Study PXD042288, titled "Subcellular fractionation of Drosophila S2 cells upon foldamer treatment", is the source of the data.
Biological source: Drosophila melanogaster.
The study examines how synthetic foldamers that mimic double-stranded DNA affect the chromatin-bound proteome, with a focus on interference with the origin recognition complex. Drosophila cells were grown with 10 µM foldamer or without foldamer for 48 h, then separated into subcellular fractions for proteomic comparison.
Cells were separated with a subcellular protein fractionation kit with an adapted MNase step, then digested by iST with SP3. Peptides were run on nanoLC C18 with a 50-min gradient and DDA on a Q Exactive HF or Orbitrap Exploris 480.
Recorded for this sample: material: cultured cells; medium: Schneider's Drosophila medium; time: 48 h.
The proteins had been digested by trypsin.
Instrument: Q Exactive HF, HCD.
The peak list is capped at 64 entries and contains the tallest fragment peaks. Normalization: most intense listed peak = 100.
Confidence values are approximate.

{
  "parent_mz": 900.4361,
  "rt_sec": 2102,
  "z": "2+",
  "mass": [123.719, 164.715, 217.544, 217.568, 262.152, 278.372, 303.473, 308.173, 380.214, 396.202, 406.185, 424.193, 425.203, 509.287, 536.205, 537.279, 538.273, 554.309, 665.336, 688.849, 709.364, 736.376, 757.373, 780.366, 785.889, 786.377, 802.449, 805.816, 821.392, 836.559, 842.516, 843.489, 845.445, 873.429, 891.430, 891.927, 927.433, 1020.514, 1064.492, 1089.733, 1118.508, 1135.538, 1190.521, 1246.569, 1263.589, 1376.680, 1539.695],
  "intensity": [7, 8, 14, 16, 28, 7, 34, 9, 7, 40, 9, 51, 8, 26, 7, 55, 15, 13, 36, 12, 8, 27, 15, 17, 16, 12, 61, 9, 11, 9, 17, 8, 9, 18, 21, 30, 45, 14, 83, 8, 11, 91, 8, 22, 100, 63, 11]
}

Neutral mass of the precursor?
1798.858 Da, the result of (m/z minus 1.00728) times 2.

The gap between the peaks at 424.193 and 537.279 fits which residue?
Observed 113.086, residue mass 113.084, matched to leucine or isoleucine (L/I).

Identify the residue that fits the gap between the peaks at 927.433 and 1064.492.
Gap: 137.059 | Match: histidine (H) | Residue mass: 137.059

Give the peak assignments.
262.152 y2 +SR; 780.366 y6; 927.433 y7 +F; 1064.492 y8 +H; 1135.538 y9 +A; 1263.589 y10 +Q; 1376.680 y11 +L; 688.849 y11^2; 757.373 y12^2 +H; 785.889 y13^2 +G; 821.392 y14^2 +A; 424.193 b5; 537.279 b6 +L; 665.336 b7 +Q; 736.376 b8 +A; 873.429 b9 +H; 1020.514 b10 +F; 1118.508 y9-17; 1246.569 y10-17; 406.185 b5-18; 396.202 a5; 509.287 a6; 845.445 a9; 891.430 precursor-18^2; 891.927 precursor-17^2; 308.173 int GHL

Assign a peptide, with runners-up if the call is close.
SAAGHLQAHFNQFESR, 99%